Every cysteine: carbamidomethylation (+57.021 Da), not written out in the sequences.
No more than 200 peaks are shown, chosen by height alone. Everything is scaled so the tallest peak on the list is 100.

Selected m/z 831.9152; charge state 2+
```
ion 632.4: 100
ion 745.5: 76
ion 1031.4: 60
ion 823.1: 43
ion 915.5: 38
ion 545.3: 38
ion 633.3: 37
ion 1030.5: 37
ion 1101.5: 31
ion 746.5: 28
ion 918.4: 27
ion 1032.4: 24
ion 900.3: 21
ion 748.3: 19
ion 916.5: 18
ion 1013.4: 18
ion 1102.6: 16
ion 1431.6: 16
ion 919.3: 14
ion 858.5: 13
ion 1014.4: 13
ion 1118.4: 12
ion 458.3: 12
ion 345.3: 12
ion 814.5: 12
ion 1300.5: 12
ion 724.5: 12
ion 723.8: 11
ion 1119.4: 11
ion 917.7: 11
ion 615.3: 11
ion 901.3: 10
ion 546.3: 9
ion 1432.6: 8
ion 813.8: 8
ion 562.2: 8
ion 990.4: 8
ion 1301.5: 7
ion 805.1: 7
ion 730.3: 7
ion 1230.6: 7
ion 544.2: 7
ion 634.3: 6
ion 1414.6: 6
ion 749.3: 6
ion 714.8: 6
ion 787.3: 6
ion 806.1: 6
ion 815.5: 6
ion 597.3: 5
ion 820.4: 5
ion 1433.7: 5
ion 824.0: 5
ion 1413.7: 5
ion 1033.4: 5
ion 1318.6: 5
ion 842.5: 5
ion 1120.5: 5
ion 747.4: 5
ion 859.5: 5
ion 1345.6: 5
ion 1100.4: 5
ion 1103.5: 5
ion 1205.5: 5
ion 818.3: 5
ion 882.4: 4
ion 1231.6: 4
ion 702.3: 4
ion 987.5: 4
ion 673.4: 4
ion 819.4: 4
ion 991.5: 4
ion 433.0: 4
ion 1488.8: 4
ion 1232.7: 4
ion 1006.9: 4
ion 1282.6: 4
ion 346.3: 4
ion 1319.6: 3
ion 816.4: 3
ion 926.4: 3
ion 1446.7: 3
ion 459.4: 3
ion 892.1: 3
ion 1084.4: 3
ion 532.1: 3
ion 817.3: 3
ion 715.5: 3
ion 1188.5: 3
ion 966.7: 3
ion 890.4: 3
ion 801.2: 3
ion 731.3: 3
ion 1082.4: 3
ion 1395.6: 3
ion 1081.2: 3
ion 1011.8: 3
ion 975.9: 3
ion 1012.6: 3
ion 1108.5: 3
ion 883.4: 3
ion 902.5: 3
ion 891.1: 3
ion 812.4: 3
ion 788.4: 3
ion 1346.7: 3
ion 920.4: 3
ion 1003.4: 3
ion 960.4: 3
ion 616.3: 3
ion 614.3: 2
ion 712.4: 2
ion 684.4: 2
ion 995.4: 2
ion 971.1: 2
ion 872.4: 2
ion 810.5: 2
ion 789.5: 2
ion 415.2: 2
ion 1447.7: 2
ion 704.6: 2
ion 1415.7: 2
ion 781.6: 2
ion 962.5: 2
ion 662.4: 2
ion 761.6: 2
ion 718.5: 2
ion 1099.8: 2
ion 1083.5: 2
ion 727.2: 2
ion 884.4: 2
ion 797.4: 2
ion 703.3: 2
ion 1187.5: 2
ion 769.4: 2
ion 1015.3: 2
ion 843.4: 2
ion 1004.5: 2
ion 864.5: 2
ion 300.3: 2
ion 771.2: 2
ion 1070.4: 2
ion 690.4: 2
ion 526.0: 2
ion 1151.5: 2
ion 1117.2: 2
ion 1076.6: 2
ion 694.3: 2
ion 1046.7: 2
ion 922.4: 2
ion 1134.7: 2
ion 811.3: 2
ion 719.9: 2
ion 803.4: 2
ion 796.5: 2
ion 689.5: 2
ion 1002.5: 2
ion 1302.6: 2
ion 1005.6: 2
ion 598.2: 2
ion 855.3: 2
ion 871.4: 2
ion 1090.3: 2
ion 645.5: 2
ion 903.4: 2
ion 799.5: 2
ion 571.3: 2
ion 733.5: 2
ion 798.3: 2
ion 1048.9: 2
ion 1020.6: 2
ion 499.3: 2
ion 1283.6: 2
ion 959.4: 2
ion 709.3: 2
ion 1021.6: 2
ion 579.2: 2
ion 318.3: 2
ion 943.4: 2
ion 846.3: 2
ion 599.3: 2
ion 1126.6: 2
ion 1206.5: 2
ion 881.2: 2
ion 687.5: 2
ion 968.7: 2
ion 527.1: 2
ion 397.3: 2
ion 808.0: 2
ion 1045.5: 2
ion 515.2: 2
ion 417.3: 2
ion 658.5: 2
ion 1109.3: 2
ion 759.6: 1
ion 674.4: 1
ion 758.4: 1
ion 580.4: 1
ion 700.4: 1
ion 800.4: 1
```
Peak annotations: {"345.3": "y3+ +LGR", "458.3": "y4+ +I", "545.3": "y5+ +S", "632.4": "y6+ +S", "745.5": "y7+ +I", "858.5": "y8+ +L", "915.5": "y9+ +G", "1030.5": "y10+ +D", "1101.5": "y11+ +A", "1230.6": "y12+ +E", "1345.6": "y13+ +D", "1446.7": "y14+ +T", "723.8": "y14++", "433.0": "b4+", "562.2": "b5+ +E", "748.3": "b7+ +AD", "918.4": "b9+ +GL", "1031.4": "b10+ +I", "1118.4": "b11+ +S", "1205.5": "b12+ +S", "1318.6": "b13+ +I", "1431.6": "b14+ +L", "1488.8": "b15+ +G", "415.2": "b4-H2O+", "544.2": "b5-H2O+", "730.3": "b7-H2O+", "787.3": "b8-H2O+", "900.3": "b9-H2O+", "1013.4": "b10-H2O+", "1100.4": "b11-H2O+", "1187.5": "b12-H2O+", "1300.5": "b13-H2O+", "1413.7": "b14-H2O+", "615.3": "b6-H2O+ or y6-NH3+", "823.1": "p-H2O++", "459.4": "y4+ isotope", "546.3": "y5+ isotope", "731.3": "b7-H2O+ isotope", "746.5": "y7+ isotope", "749.3": "b7+ isotope", "859.5": "y8+ isotope", "901.3": "b9-H2O+ isotope", "916.5": "y9+ isotope", "919.3": "b9+ isotope", "1014.4": "b10-H2O+ isotope", "1032.4": "b10+ isotope", "1102.6": "y11+ isotope", "1119.4": "b11+ isotope", "1206.5": "b12+ isotope", "1231.6": "y12+ isotope", "1301.5": "b13-H2O+ isotope", "1319.6": "b13+ isotope", "1346.7": "y13+ isotope", "1432.6": "b14+ isotope", "1447.7": "y14+ isotope"}
Top candidate: SETDEADGLISSILGR
Confidence in the match: 99%
Modified residues: none
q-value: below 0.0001
Stretches of unproven order: S1-E2

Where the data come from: Sample organism: Magallana gigas. Conditions of this sample: material: gill mitochondria; extract: phosphoprotein-enriched mitochondrial proteins. Cleavage enzyme: trypsin. Low-resolution MS/MS; allow 0.5 m/z on fragment masses.